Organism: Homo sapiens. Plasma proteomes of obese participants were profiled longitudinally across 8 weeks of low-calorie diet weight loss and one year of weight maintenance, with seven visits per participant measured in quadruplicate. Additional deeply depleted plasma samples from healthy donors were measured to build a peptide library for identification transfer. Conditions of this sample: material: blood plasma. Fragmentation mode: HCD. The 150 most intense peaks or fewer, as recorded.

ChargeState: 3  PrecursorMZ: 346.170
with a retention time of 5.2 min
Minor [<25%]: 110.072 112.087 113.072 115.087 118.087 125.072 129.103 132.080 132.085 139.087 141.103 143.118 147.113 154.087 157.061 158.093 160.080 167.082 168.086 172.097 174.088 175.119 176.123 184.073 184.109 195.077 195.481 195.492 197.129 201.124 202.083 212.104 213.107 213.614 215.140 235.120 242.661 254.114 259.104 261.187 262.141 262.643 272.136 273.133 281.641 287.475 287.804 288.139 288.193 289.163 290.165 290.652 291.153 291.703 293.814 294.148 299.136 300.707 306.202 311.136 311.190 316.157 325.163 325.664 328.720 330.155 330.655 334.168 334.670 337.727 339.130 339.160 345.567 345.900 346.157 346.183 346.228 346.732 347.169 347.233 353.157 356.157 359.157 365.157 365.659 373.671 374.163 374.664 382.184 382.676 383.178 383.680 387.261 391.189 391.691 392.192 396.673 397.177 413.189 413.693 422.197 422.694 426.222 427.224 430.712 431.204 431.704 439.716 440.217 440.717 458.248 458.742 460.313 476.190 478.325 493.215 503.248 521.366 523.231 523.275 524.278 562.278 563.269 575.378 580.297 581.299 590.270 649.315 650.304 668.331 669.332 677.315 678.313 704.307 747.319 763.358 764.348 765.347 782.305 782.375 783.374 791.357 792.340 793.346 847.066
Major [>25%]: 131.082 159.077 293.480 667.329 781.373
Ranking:
#1 SAPNSGPHNR, confident, 99%
Mods: none
Formula: C41H65N17O15
Theoretical neutral mass: 1035.4846 Da
From protein: N-acetylmuramoyl-L-alanine amidase (PGLYRP2, Q96PD5)
Neutral mass: 1035.488 Da
Order not shown by the fragments: S1-A2
Labelled peaks:
  131.08 a2
  293.48 y8+++
  667.33 y6
  781.37 y7
  159.08 b2
  439.72 y8++
  391.19 y7++
  212.10 internal-PN
  293.81 y8+++ 13C
  334.17 y6++
  580.30 y5
  523.28 y4
  382.68 y7-NH3++
  782.38 y7 13C
  289.16 y2
  440.22 y8++ 13C
  290.65 y5++
  668.33 y6 13C
  175.12 y1
  431.20 y8-NH3++
  391.69 y7++ 13C
  184.11 internal-PN-CO
  262.14 y4++
  110.07 H immonium
  426.22 y3
  132.09 a2 13C
  764.35 y7-NH3
  382.18 y7-H2O++
  334.67 y6++ 13C
  294.15 y8+++ 13C2
  431.70 y8-NH3++ 13C
  325.16 y6-H2O++
  581.30 y5 13C
  202.08 internal-NS
  383.18 y7-NH3++ 13C
  524.28 y4 13C
  299.14 internal-PNS
  356.16 internal-PNSG
  430.71 y8-H2O++
  174.09 internal-NS-CO
  765.35 y7-NH3 13C
  650.30 y6-NH3
  262.64 y4++ 13C
  669.33 y6 13C2
  783.37 y7 13C2
  763.36 y7-H2O
  427.22 y3 13C
  649.32 y6-H2O
  272.14 y2-NH3
  440.72 y8++ 13C2
  160.08 b2 13C
  158.09 y1-NH3
  176.12 y1 13C
  213.11 internal-PN 13C
  422.69 b9-H2O++
  213.61 y3++
  291.15 y5++ 13C
  112.09 R-NH3 immonium
  259.10 internal-NSG
  392.19 y7++ 13C2
  563.27 y5-NH3
  590.27 internal-PNSGPH
  383.68 y7-NH3++ 13C2
  235.12 internal-PH
  184.07 internal-NS-H2O
  290.17 y2 13C
  325.66 y6-H2O++ 13C